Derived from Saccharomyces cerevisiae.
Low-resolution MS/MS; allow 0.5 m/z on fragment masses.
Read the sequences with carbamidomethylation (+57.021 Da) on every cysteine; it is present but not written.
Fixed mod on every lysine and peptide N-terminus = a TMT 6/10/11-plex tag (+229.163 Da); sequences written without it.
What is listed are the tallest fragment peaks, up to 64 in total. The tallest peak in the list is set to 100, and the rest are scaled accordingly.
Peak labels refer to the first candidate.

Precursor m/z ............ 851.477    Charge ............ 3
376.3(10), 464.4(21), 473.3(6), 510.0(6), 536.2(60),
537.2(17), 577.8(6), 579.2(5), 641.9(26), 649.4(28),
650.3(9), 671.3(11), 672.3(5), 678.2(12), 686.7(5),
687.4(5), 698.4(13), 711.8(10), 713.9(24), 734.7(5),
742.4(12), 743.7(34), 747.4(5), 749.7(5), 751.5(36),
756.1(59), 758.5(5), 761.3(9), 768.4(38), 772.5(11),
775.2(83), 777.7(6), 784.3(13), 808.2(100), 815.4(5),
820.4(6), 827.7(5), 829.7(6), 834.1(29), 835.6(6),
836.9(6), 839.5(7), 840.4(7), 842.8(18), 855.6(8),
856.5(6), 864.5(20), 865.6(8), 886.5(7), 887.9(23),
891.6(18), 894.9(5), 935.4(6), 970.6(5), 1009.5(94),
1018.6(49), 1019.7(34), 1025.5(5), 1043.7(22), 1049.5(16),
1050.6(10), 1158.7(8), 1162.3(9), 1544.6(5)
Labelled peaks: 376.3: y1; 536.2: y2; 537.2: y2 13C; 649.4: y3; 650.3: y3 13C; 686.7: b11-H2O++; 742.4: b5; 743.7: b12-H2O++; 768.4: y12++; 840.4: y13-H2O++; 855.6: b6; 864.5: y5; 865.6: y5 13C; 935.4: y6; 1009.5: b17++; 1018.6: b7; 1019.7: b7 13C; 1049.5: y7; 1050.6: y7 13C
Peptide: LTLGQLYPSSTINASQICK
How sure: 0.99
Lower-ranked matches: none close
Mods: only the fixed ones
Calculated mass: 2551.4086 Da
Explained intensity: 40%
Protein match: AP-1 complex subunit gamma-1 (APL4, Q12028)
Taxon: Saccharomyces cerevisiae
Neutral mass: 2551.409 Da